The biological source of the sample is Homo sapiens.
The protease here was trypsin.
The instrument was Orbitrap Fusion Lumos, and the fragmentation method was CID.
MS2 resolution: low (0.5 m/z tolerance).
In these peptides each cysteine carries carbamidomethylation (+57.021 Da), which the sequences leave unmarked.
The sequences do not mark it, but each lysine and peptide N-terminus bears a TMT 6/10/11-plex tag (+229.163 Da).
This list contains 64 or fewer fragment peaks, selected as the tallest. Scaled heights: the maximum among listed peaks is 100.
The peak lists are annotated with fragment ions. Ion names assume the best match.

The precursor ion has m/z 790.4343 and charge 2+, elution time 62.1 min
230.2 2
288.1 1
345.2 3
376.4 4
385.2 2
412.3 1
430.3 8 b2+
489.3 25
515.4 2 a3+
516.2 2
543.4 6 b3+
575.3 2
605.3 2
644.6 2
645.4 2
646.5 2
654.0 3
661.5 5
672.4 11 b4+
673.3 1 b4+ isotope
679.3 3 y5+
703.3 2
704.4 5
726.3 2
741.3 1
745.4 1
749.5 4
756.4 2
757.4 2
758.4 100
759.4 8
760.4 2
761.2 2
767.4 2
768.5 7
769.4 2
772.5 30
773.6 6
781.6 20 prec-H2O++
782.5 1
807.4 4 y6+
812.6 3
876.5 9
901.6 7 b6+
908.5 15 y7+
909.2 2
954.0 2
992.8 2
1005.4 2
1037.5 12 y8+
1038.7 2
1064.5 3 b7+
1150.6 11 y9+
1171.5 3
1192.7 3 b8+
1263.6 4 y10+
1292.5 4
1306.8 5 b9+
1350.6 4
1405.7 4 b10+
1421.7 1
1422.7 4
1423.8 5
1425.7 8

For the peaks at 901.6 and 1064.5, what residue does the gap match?
The separation is 162.9, consistent with tyrosine (Y) at residue mass 163.1.

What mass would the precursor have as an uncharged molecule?
Computed: 1578.854 Da. Method: (m/z − 1.00728) × 2.

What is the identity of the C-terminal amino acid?
Arginine, symbol R.

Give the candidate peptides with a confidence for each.
SLLETQYQNVR
Chance of being right: 99%

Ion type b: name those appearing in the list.
b2, b3, b4, b6, b7, b8, b9 and b10.

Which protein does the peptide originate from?
N-alpha-acetyltransferase 80 (NAA80, Q93015), residues 265 to 275.

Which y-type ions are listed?
y5, y6, y7, y8, y9 and y10.